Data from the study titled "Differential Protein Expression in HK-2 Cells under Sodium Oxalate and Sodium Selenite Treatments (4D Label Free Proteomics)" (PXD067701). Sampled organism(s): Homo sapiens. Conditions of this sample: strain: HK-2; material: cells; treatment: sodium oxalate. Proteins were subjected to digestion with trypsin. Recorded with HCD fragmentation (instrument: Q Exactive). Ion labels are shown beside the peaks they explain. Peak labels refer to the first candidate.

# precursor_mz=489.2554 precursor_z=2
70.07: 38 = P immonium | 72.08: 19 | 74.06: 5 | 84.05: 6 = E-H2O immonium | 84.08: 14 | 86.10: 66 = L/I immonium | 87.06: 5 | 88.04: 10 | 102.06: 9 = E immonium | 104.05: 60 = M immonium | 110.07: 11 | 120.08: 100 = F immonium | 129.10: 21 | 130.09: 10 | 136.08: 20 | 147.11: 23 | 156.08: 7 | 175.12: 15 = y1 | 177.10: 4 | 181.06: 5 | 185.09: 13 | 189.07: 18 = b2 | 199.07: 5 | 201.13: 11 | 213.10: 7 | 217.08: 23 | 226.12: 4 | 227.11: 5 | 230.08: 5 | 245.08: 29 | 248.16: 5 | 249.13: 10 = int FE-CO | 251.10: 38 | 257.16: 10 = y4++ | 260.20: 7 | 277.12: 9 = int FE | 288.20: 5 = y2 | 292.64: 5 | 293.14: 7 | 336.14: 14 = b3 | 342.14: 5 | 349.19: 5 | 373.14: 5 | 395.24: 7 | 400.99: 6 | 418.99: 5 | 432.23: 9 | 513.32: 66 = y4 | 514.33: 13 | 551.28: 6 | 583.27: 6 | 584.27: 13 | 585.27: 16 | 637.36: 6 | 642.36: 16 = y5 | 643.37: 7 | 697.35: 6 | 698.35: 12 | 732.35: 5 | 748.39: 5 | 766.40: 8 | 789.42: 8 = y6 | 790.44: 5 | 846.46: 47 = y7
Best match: MGFEPQIR 99%
Modifications: none; Molecular formula: C43H68N12O12S; Theoretical neutral mass: 976.4800 Da; Precursor mass error: +16.6 ppm; Matched intensity: 51%; Residues whose order the peaks leave open: P5-Q6